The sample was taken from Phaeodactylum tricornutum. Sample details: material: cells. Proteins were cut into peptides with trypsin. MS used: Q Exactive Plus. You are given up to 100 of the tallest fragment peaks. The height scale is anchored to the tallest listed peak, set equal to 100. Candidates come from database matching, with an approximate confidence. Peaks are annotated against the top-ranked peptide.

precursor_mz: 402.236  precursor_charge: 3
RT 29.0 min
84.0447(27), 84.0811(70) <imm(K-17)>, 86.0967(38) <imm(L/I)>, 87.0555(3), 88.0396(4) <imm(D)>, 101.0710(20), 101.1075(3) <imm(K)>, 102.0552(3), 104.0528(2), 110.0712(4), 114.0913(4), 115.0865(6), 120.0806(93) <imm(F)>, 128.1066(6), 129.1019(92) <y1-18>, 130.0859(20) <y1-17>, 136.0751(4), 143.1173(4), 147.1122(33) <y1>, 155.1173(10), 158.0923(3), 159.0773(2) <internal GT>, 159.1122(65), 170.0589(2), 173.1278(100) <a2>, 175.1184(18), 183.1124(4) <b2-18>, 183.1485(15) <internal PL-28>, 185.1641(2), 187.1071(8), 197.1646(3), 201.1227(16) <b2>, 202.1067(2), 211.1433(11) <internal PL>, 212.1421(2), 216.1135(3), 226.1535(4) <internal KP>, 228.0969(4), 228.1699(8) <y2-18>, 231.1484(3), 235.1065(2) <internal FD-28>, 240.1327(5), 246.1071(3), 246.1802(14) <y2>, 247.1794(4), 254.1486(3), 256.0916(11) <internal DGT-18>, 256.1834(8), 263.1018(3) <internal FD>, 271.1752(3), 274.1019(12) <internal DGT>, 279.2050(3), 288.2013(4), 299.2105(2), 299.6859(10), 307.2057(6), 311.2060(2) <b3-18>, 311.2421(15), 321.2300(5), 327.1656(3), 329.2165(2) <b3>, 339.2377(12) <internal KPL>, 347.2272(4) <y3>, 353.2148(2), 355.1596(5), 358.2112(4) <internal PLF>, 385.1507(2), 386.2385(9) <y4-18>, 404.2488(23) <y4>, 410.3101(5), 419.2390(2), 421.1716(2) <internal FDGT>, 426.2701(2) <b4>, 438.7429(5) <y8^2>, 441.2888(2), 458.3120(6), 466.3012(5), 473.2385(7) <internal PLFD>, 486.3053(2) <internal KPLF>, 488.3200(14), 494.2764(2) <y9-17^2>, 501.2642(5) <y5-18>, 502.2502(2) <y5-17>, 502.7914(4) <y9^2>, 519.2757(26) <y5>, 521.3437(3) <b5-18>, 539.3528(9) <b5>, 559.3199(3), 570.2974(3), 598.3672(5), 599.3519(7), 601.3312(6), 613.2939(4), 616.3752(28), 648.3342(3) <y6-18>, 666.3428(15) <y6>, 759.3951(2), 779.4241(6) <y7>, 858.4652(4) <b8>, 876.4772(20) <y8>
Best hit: TVKPLFDGTVK
Confidence in the match: very strong
Mods: none
Molecular formula: C56H93N13O16
Theoretical neutral mass: 1203.6863 Da
Stretches of unproven order: T1-V2